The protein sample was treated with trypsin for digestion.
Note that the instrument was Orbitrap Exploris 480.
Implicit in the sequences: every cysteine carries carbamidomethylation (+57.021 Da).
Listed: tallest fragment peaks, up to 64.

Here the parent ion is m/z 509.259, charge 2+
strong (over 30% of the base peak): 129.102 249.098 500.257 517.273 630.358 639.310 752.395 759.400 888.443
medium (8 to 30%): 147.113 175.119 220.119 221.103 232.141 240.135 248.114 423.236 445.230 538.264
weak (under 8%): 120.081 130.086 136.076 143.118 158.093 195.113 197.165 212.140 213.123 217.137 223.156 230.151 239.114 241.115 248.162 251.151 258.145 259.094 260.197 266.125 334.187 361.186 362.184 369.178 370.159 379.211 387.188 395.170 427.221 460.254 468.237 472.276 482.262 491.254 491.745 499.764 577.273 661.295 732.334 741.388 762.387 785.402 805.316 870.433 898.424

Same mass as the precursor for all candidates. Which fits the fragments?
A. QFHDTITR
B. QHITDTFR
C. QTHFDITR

Which one? B, QHITDTFR.

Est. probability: 99%
Peak identities: b2-NH3 at 249.098 | y6 at 752.395 | prec-H2O²⁺ at 500.257 | y5 at 639.310 | b2-H2O at 248.114 | y1 at 175.119 | y3 at 423.236 | y7²⁺ at 445.230 | y4 at 538.264 | imm(F) at 120.081 | b2 at 266.125 | b3-NH3 at 362.184 | y1-NH3 at 158.093 | b3 at 379.211 | b5-H2O at 577.273